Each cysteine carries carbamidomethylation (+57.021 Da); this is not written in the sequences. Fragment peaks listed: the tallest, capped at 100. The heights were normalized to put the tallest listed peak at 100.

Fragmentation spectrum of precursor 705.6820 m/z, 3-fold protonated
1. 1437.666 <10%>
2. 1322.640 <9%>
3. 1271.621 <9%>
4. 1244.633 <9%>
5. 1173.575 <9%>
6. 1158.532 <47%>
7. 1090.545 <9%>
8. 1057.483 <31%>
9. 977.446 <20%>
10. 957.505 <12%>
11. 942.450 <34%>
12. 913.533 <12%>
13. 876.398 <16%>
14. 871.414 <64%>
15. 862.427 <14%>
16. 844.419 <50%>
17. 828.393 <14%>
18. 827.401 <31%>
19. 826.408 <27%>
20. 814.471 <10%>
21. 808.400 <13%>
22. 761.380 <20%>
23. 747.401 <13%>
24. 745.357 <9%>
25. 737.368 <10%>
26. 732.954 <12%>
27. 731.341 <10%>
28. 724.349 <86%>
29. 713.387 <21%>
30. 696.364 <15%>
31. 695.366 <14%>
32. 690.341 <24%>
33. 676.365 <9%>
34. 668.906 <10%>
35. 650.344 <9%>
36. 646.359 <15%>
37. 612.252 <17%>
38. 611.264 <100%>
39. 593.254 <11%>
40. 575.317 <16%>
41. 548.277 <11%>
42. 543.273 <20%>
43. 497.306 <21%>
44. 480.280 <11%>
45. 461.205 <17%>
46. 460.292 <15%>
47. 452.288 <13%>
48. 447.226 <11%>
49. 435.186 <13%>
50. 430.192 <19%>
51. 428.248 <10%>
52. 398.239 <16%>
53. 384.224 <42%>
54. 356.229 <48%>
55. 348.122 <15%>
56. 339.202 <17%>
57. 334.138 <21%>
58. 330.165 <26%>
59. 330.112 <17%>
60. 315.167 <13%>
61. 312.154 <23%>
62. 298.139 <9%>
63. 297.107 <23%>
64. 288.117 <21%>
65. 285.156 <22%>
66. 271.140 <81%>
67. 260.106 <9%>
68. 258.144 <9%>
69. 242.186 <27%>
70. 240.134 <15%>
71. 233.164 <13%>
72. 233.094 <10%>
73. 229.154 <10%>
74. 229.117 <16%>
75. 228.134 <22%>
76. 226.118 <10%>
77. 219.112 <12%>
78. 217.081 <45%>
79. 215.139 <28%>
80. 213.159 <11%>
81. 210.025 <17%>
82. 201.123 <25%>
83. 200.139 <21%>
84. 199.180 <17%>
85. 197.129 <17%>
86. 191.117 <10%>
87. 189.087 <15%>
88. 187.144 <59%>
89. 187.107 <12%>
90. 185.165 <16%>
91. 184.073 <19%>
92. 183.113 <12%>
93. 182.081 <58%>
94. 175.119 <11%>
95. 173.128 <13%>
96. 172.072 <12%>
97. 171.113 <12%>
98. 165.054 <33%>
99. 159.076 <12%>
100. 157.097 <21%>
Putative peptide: VGNIIDTMITDAFLKADDY
Confidence: very high, 99%
Mods: none | Chemical formula: C94H147N21O32S | Theoretical neutral mass: 2114.0242 Da | Share of listed intensity explained: 55% | Bonds covered: 14 of 18 | Protein match: Deoxynucleoside triphosphate triphosphohydrolase SAMHD1 (SAMHD1, Q9Y3Z3) | Measured neutral mass: 2114.024 Da
Ion assignments: b2 at 157.097, y1 at 182.081, b3 at 271.140, internal GNI at 285.156, internal TDA at 288.117, y2 at 297.107, internal IDT-H2O at 312.154, internal KAD at 315.167, internal DTM-H2O at 330.112, internal IDT at 330.165, internal DAF at 334.138, internal DTM at 348.122, a4 at 356.229, b4 at 384.224, internal GNII at 398.239, internal LKAD at 428.248, internal KADD at 430.192, internal TDAF at 435.186, internal TMIT at 447.226, internal AFLK at 460.292, internal IDTM at 461.205, b5-NH3 at 480.280, b5 at 497.306, y5-H2O at 593.254, y5 at 611.264, b7-H2O at 695.366, b7-NH3 at 696.364, b7 at 713.387, y6 at 724.349, b8-H2O at 826.408, b8-NH3 at 827.401, b8 at 844.419, y7 at 871.414, y8 at 942.450, b9 at 957.505, y9 at 1057.483, y10 at 1158.532, b11 at 1173.575, b12 at 1244.633, y11 at 1271.621

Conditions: Biological source: Homo sapiens. Conditions of this sample: material: lung tissue; clinical group: adjacent non-malignant lung tissue; method: nanoLC-MS/MS, Q Exactive Plus, data-dependent, label-free. These are HCD spectra.